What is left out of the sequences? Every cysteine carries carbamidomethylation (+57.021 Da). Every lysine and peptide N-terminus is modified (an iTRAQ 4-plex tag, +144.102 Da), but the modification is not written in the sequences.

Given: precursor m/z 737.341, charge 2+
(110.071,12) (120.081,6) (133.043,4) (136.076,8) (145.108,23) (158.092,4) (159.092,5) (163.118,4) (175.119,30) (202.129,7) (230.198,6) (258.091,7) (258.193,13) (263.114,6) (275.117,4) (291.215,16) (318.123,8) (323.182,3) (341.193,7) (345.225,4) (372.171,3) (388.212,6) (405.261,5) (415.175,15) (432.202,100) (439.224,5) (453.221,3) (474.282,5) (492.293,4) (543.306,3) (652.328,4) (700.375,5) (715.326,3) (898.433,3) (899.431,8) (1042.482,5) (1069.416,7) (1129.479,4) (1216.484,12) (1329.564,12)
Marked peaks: 175.119: y1 +R, 432.202: y3 +PC, 1069.416: y8, 1216.484: y9 +F, 258.193: b1 +L, 405.261: b2 +F, 492.293: b3 +S, 652.328: b4 +C, 1042.482: b7 +FQD, 158.092: y1-NH3, 318.123: y2-NH3, 415.175: y3-NH3, 474.282: b3-H2O, 230.198: a1, 258.091: int. PC, 120.081: immonium F, 133.043: immonium C(cam), 145.108: whole tag
Assignment: LFSCFQDPCR
Probability correct: 99%
Other candidates: none in contention
Mods: only the fixed ones; Share of listed intensity explained: 66%; Cleavages seen: 6 of 9; Taxon: Mus musculus; Residues the ladder does not order: F5-D7, P8-C9

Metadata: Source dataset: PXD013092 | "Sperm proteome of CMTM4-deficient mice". Organism of origin: Mus musculus. Sample conditions: material: sperm; itraq mix: Cmtm4 knockout and wild type. Enzyme: trypsin. What were the spectra measured on? Q Exactive.